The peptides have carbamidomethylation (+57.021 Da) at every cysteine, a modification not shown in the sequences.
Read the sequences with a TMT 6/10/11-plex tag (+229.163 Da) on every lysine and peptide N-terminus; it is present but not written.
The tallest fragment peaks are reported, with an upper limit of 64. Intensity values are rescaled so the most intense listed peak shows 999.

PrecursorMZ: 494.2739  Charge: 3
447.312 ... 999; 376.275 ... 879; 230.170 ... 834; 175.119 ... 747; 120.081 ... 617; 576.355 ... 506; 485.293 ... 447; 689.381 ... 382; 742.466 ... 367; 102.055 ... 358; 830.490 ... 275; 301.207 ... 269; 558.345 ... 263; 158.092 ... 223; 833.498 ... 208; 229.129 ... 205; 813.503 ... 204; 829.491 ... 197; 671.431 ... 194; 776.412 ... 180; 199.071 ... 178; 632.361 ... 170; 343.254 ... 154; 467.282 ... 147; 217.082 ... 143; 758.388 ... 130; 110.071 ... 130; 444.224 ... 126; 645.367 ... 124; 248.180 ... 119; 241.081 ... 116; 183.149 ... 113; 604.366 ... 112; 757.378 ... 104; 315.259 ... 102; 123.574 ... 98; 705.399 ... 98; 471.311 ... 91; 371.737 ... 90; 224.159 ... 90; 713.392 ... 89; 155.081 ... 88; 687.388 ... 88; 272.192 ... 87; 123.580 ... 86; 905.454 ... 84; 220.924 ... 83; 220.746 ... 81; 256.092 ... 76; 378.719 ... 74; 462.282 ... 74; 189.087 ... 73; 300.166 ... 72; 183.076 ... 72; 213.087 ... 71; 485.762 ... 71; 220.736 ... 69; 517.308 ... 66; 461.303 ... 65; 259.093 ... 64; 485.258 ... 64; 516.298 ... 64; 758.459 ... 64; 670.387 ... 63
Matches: {"APSFGSEEAK": 0.99}
Modifications: only the fixed ones; Precursor error: +1.6 ppm; Intensity explained: 56%; Cleavages seen: 8 of 9; Species: Oceanidesulfovibrio marinus; Peptide ends: one end was not made by the enzyme; Residues the ladder does not order: P2-S3
Fragment annotation: 102.055 Imm-E | 120.081 Imm-F | 189.087 SE-CO internal | 199.071 SE-H2O internal | 217.082 SE internal | 224.159 y2++ | 230.170 cleaved tag | 241.081 EE-H2O internal | 259.093 EE internal | 301.207 b1 | 376.275 y1 | 447.312 y2 | 467.282 b3-H2O | 485.293 b3 | 558.345 y3-H2O | 576.355 y3 | 604.366 a4 | 632.361 b4 | 687.388 y4-H2O | 689.381 b5 | 705.399 y4 | 776.412 b6 | 905.454 b7

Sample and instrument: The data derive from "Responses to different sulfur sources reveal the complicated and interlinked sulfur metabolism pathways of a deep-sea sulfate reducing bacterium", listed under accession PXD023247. The biological material was derived from Oceanidesulfovibrio marinus. Recorded for this sample: run type: fraction series; strain: CS1; material: cells. The protein sample was treated with trypsin for digestion. MS/MS on Q Exactive Plus, fragmentation by HCD.